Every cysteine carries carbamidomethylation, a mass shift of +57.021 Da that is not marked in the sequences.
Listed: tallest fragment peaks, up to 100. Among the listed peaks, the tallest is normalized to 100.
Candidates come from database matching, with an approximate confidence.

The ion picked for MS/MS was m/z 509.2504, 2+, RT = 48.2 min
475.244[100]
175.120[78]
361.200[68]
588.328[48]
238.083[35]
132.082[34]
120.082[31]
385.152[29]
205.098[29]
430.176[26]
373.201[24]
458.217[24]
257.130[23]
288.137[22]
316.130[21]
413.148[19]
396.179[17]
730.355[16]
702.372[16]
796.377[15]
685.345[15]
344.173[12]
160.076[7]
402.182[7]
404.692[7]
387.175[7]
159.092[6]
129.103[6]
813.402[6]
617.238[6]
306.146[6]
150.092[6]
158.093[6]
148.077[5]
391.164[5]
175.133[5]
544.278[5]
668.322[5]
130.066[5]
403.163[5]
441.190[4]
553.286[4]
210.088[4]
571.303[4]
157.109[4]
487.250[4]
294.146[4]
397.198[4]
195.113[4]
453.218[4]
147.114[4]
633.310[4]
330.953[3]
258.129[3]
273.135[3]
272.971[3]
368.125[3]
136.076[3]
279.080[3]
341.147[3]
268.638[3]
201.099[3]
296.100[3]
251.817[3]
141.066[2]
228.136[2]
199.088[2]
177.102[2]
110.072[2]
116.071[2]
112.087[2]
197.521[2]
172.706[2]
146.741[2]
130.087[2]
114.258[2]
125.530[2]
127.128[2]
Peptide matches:
#1 (ac)-CININWR - secure
Formula: C44H68N14O12S
Theoretical neutral mass: 1016.4862 Da
Bonds covered: 5 of 6
Protein: Prolow-density lipoprotein receptor-related protein 1 (LRP1, Q07954)
Protein positions: 989-995
Species: Homo sapiens
Precursor neutral mass: 1016.486 Da
Stretches of unproven order: C1-I2
Fragment annotation: {"imm. R-NH3": 112.087, "y1-H2O": 157.109, "y1-NH3": 158.093, "imm. W": 159.092, "y1": 175.120, "internal IN": 228.136, "a2": 288.137, "b2": 316.130, "y2-NH3": 344.173, "y2": 361.200, "a3": 402.182, "b3-NH3": 413.148, "b3": 430.176, "y3-NH3": 458.217, "y3": 475.244, "y4-NH3": 571.303, "y4": 588.328, "y5-NH3": 685.345, "y5": 702.372}

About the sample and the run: The sample was obtained from Homo sapiens. Proteins were proteolysed with trypsin. Frag. method: HCD.